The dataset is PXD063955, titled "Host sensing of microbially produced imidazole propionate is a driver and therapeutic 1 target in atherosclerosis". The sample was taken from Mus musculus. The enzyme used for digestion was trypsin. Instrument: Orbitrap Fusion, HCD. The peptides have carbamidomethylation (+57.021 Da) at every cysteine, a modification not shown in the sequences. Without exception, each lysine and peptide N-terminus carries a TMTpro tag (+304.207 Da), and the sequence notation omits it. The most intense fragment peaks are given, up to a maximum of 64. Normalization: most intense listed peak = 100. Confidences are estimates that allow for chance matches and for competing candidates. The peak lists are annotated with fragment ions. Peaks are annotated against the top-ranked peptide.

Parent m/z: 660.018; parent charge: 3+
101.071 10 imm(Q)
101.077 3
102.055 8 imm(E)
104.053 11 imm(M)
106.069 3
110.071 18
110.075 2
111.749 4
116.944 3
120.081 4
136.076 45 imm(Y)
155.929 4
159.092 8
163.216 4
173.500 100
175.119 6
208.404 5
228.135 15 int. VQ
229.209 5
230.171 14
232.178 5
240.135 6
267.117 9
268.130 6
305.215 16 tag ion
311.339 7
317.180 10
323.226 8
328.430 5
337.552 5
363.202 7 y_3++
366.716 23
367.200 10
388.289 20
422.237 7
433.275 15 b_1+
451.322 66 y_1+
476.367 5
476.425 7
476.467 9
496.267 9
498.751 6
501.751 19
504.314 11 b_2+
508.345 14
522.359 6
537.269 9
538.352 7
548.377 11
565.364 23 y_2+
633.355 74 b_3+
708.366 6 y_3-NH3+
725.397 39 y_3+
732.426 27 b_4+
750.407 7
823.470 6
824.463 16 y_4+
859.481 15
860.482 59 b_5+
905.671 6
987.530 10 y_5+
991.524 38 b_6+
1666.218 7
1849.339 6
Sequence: QAEVQMYVCNK
Estimated confidence: 99%
Elemental formula: C73[13C]14H142N18[15N]4O25S2
Theoretical neutral mass: 1977.0309 Da
Bond coverage: 10 of 10
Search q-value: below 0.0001
Protein match: Procollagen galactosyltransferase 1 (Colgalt1, Q8K297)
Position in protein: 270-280
Species: Mus musculus